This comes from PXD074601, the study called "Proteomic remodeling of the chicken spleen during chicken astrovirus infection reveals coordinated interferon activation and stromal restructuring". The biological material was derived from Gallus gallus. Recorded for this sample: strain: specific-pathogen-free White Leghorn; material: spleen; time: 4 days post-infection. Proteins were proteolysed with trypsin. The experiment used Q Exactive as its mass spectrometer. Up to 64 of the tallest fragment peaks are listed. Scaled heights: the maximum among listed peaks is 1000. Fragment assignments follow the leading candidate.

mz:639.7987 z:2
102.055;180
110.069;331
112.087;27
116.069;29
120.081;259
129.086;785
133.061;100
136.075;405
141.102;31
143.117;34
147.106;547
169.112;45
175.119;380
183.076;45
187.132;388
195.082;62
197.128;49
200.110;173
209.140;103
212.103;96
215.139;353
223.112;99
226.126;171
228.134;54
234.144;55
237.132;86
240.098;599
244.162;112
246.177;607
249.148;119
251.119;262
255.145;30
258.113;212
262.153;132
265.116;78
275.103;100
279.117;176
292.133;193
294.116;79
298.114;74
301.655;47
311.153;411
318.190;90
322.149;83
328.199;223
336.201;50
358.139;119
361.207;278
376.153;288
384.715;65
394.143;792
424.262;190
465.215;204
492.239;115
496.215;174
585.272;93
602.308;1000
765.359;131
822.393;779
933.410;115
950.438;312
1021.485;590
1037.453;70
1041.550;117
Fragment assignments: y1 +R at 175.12; y5 at 602.31; y5++ at 301.66; y6 +Y at 765.36; y7 +G at 822.39; y8 +Q at 950.44; y9 +A at 1021.49; b2 +EQ at 258.11; y5-NH3 at 585.27; y8-NH3 at 933.41; b2-H2O at 240.10; b5-H2O at 496.22; a1 at 102.06; immonium R-NH3 at 112.09; immonium Y at 136.08
Putative peptide: EQAQGYPQMAR - 99%
PTMs: none
Precursor mass error: +0.5 ppm
Bonds covered: 6 of 10
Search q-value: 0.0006
Precursor neutral mass: 1277.583 Da